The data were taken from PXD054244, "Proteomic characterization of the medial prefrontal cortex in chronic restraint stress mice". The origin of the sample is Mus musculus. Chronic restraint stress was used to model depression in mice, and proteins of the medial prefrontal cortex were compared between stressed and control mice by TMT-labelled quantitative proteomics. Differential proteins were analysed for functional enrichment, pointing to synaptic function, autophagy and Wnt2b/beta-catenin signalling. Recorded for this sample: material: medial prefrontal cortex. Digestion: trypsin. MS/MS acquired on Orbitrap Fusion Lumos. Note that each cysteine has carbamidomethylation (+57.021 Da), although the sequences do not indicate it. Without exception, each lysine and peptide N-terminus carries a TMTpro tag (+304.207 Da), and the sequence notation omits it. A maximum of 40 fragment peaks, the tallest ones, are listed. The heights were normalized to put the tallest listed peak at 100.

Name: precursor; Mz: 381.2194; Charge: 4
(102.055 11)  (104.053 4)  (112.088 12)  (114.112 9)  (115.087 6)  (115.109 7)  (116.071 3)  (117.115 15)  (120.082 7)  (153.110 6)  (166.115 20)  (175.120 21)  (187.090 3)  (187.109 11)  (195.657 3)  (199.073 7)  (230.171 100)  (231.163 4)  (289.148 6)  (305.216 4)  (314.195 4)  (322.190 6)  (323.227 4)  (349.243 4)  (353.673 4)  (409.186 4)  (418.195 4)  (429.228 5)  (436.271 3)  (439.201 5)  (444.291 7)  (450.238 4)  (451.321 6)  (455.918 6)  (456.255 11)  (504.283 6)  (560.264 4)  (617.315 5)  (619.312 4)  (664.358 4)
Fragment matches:
175.120,y1 +R
166.115,y2++ +R
289.148,y4++ +MD
353.673,y5++ +E
418.195,y6++ +E
231.163,b1++ +R
314.195,y2-NH3
429.228,y3-NH3
560.264,y4-NH3
409.186,y6-H2O++
102.055,imm(E)
104.053,imm(M)
112.088,imm(R-NH3)
305.216,cleaved tag
Peptide call: RIIEEMDRR
Conf.: 0.99
Modified residues: only the fixed ones
Precursor error: +4.4 ppm
Intensity explained: 30%
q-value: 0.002
Source protein: Glutamate receptor 3 (Gria3, Q9Z2W9)
Precursor neutral mass: 1520.848 Da